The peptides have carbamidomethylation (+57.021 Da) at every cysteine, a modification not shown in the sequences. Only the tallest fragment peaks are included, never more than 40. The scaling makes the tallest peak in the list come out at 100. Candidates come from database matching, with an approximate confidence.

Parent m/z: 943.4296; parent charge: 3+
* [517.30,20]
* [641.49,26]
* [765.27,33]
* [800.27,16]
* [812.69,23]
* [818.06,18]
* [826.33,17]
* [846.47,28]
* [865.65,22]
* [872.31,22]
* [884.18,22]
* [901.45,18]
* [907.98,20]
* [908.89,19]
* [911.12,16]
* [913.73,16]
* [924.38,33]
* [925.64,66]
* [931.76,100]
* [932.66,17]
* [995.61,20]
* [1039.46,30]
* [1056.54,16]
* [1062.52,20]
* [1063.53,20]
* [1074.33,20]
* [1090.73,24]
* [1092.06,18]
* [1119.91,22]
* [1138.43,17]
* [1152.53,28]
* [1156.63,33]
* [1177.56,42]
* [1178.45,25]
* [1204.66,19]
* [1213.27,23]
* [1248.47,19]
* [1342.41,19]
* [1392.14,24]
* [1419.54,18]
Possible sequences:
1. QTEHEETLALEQGNADDTEAELQEK - 99%
Molecular formula: C115H182N32O51 | Theoretical neutral mass: 2827.2632 Da | Share of listed intensity explained: 38% | Bonds covered: 12 of 24 | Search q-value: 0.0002 | Protein: Uncharacterized protein (KP509_34G055000, A0A8T2QK62) | Observed mass: 2827.267 Da | Order not shown by the fragments: Q1-A9, G13-N14, D17-T18, Q23-K25
Peak labels:
y4+ 517.30
b11++ 641.49
b15++ 826.33
y7+ 846.47
b16++ 884.18
b9+ 1039.46
b19++ 1056.54
y9+ 1062.52
b20++ 1092.06
b10+ 1152.53
b21++ 1156.63
y10+ 1177.56
y10+ isotope 1178.45
b22++ 1213.27
y11+ 1248.47
y13+ 1419.54

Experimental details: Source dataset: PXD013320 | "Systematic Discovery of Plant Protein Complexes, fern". The sample is from Ceratopteris richardii. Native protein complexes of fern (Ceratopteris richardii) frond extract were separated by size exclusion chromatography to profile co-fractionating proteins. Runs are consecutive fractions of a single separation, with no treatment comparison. Conditions of this sample: run type: fraction series; material: frond extract; extract: native extract, size exclusion chromatography. Protein cleavage by trypsin. Spectrometer: Orbitrap Fusion. Fragment masses are of low resolution, good to about 0.5 m/z.